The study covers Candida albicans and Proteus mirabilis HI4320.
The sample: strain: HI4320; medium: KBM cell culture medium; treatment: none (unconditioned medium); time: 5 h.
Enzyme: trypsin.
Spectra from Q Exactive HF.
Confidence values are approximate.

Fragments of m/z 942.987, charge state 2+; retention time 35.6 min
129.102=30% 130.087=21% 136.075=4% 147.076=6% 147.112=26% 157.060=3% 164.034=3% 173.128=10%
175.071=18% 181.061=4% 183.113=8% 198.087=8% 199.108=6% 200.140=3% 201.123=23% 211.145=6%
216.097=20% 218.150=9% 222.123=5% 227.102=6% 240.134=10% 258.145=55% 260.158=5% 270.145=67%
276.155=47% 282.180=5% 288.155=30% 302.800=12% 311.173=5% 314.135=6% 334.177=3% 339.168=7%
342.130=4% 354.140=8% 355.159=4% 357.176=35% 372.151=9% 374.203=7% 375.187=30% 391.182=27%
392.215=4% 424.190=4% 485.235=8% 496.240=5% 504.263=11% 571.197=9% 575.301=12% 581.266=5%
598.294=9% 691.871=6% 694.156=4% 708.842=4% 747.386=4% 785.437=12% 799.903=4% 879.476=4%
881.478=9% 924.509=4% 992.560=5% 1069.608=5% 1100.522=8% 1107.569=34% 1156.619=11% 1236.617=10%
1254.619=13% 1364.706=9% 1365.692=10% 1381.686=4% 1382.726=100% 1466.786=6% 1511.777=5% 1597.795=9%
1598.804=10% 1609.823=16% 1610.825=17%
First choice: SSISQPESQRPLAIDEK
Confidence: 0.99
Calculated monoisotopic mass: 1883.9589 Da | Bonds covered: 12 of 16 | Species: Proteus mirabilis | Measured neutral mass: 1883.959 Da | Stretches of unproven order: P6-E7, Q9-R10, P11-L12
Peak identities:
- 147.112: y1+
- 276.155: y2+
- 391.182: y3+
- 504.263: y4+
- 575.301: y5+
- 785.437: y7+
- 1069.608: y9+
- 1156.619: y10+
- 1382.726: y12+
- 691.871: y12++
- 1597.795: y14+
- 175.071: b2+
- 288.155: b3+
- 375.187: b4+
- 1100.522: b10+
- 1381.686: b13+
- 1609.823: b15+
- 129.102: y1-H2O+
- 130.087: y1-NH3+
- 258.145: y2-H2O+
- 924.509: y8-NH3+
- 1365.692: y12-NH3+
- 747.386: y13-NH3++
- 157.060: b2-H2O+
- 270.145: b3-H2O+
- 357.176: b4-H2O+
- 485.235: b5-H2O+
- 147.076: a2+
- 260.158: a3+
- 173.128: internal-SI-CO
- 183.113: internal-SI-H2O
- 198.087: internal-SQ-H2O
- 199.108: internal-PE-CO
- 201.123: internal-SI
- 211.145: internal-PL
- 216.097: internal-SQ
- 227.102: internal-PE
- 282.180: internal-PLA
- 314.135: internal-PES
- 355.159: internal-QPE
- 598.294: internal-PESQR
- 1598.804: y14+ iso1
- 1610.825: b15+ iso1